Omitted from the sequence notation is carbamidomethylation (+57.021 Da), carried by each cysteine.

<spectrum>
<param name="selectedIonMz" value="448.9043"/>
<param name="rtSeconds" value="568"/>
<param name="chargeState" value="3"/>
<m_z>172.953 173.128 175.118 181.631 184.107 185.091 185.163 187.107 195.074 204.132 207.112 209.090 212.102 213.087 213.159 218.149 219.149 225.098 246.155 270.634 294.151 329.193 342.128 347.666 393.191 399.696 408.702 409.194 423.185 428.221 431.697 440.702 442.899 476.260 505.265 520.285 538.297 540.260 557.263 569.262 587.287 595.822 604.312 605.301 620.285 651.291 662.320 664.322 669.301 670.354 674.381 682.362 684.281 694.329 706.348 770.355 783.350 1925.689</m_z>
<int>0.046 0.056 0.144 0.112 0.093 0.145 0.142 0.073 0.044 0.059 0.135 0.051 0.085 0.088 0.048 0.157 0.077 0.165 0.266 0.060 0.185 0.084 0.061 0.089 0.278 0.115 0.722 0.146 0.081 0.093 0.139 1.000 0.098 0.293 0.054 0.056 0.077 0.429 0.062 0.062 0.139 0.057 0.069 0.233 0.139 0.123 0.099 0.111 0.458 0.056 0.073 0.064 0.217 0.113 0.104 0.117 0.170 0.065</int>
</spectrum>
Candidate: HSISLLHEHSGK [90%]
Modifications: none | Chemical formula: C58H93N19O18 | Explained intensity: 11% | Bond coverage: 6 of 11 | Organism: Saccharomyces cerevisiae | Precursor neutral mass: 1343.691 Da | Residues the ladder does not order: H1-S2, I3-L5, H9-S10, G11-K12
Interpreted peaks:
204.132,y2
428.221,y4
557.263,y5
694.329,y6
347.666,y6^2
225.098,b2
538.297,b5
187.107,y2-NH3
595.822,y11-NH3^2
520.285,b5-H2O
442.899,p-H2O^3

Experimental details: Sample species: Saccharomyces cerevisiae. Conditions of this sample: strain: BY4741; material: isolated vacuoles; genotype: vps35 deletion; time: stationary phase. Proteolytic enzyme: trypsin. How were the spectra acquired? On Orbitrap Eclipse, using HCD.